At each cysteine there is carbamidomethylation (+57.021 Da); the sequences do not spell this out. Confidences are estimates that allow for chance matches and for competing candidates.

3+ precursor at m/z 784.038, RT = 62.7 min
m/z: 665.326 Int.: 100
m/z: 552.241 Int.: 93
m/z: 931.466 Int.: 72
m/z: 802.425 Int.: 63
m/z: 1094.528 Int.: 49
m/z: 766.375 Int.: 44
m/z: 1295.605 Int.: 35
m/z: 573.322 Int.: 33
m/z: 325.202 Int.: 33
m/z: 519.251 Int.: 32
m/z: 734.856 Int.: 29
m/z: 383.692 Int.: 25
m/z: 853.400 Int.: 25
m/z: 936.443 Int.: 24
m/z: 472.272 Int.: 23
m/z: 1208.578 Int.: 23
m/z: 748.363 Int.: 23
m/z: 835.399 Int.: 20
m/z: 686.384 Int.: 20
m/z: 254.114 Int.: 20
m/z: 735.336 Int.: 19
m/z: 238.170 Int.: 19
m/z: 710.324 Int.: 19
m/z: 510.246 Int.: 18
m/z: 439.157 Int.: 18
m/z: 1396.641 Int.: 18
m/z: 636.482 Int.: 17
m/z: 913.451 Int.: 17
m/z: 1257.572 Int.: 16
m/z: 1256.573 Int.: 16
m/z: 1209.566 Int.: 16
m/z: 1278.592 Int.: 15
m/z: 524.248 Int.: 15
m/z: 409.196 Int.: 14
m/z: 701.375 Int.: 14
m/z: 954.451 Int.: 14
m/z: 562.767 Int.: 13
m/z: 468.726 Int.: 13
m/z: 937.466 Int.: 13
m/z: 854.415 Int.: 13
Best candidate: HGDEIITSTTSNYETQTFSSK(+4) [0.99]
Chemical formula: C99H148[2H]4N26O40
Share of listed intensity explained: 84%
Bond coverage: 16 of 20
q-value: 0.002
Protein's organism: Homo sapiens
Precursor neutral mass: 2349.092 Da
Residues whose order the peaks leave open: H1-E4, S20-K21
Fragment matches: 238.17 [y2]; 325.20 [y3]; 383.69 [b7(2+)]; 439.16 [b4]; 468.73 [b9-18(2+)]; 472.27 [y4]; 519.25 [b10-18(2+)]; 524.25 [a5]; 552.24 [b5]; 562.77 [b11-18(2+)]; 573.32 [y5]; 665.33 [b6]; 701.38 [y6]; 710.32 [b13(2+)]; 748.36 [b7-18]; 766.38 [b7]; 802.43 [y7]; 835.40 [b8-18]; 853.40 [b8]; 913.45 [y8-18]; 931.47 [y8]; 936.44 [b9-18]; 954.45 [b9]; 1094.53 [y9]; 1208.58 [y10]; 1256.57 [b12]; 1257.57 [b12 M+1]; 1278.59 [y11-17]; 1295.61 [y11]; 1396.64 [y12]

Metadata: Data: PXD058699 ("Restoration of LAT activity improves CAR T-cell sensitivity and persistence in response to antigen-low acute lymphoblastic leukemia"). Species of origin: Homo sapiens. The sample: strain: Jurkat (CD22BBz CAR clone) co-incubated with NALM6; material: cells; time: 15 min co-incubation; extract: phosphopeptides (TiO2 and Fe-NTA enrichment); fraction: high pH fraction 5. The digestion used trypsin. Recorded with HCD fragmentation (instrument: Q Exactive HF-X).